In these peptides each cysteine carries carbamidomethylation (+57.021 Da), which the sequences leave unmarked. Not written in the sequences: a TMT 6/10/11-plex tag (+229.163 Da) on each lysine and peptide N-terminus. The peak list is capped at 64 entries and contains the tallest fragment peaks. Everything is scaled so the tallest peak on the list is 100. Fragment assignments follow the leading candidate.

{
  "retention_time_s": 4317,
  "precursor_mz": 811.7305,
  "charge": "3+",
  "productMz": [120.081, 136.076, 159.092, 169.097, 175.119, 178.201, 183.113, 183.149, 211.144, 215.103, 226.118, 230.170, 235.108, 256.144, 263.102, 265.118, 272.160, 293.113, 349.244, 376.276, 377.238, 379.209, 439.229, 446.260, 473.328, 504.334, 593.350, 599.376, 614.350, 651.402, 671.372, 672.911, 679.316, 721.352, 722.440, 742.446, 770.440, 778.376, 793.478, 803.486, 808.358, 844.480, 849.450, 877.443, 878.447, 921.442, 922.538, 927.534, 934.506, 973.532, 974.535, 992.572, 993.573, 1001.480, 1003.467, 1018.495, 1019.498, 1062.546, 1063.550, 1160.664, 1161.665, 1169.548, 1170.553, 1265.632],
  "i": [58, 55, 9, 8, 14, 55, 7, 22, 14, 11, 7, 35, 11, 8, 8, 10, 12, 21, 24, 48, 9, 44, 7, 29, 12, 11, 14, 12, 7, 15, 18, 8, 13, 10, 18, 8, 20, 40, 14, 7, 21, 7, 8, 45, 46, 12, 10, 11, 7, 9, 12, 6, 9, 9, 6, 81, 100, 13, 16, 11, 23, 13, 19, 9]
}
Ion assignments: 175.119 (y1 +R) | 379.209 (y3 +GF) | 679.316 (y6 +QGD) | 808.358 (y7 +E) | 921.442 (y8 +L) | 1018.495 (y9 +P) | 377.238 (b1 +F) | 721.352 (b4 +CP(+15.99)A) | 778.376 (b5 +G) | 877.443 (b6 +V) | 1169.548 (b8 +YE) | 349.244 (a1) | 849.450 (a6) | 120.081 (imm F) | 136.076 (imm Y) | 230.170 (intact tag) | 878.447 (b6 M+1) | 1019.498 (y9 M+1)
Best candidate: FCP(+15.99)AGVYEFVPLEQGDGFR, 75%

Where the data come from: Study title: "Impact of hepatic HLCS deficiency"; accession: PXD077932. Taxon: Mus musculus. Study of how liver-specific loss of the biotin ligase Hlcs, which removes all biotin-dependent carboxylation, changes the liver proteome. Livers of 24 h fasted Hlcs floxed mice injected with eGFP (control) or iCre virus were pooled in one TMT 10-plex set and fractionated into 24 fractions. Sample conditions: run type: fraction series; material: liver; genotype: Hlcs floxed; time: 24 h fasted; tmt mix: eGFP-injected control and iCre-injected Hlcs liver knockout; fraction: 5. Proteolysis was carried out with trypsin. Setup: Orbitrap Fusion Lumos, HCD.